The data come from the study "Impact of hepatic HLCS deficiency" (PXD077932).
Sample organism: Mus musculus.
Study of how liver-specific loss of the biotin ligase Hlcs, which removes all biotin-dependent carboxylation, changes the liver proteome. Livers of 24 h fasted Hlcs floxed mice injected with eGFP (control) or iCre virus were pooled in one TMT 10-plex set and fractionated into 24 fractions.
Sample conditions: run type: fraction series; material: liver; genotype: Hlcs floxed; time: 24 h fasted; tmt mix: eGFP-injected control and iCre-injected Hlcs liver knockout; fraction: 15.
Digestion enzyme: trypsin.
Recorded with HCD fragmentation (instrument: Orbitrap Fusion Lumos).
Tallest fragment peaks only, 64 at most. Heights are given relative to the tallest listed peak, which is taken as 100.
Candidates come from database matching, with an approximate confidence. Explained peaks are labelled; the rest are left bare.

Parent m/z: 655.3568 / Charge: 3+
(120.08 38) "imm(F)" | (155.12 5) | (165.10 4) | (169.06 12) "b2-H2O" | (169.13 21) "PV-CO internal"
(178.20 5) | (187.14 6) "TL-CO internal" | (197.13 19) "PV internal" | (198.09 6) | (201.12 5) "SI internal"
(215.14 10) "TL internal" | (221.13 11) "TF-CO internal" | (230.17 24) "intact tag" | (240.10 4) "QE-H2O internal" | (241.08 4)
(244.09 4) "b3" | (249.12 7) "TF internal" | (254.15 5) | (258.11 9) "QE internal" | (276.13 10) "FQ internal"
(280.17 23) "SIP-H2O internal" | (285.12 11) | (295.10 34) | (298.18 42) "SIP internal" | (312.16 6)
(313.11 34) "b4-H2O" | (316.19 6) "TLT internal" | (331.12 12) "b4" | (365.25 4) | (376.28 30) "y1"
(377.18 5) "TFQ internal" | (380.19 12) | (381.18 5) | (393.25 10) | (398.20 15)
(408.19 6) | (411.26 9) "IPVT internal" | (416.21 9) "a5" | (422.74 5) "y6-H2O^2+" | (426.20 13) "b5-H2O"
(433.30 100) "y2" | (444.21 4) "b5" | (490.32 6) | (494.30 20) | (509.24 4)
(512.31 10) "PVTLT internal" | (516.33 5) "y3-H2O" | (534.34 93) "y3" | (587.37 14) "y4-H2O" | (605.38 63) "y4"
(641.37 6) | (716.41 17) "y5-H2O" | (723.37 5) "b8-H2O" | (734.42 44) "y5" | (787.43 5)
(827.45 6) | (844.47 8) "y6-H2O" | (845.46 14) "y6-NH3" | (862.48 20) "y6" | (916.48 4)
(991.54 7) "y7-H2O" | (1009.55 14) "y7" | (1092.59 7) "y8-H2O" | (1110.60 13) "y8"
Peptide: EGGSIPVTLTFQEATGK(tmt)
Probability correct: 99%
Chemical formula: C84[13C]4H143N20[15N]O29; Precursor error: +1.0 ppm; Matched intensity: 81%; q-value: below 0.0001; Protein match: Cytosolic non-specific dipeptidase (Cndp2, Q9D1A2); Precursor neutral mass: 1963.049 Da; Stretches of unproven order: E1-G3, P6-L9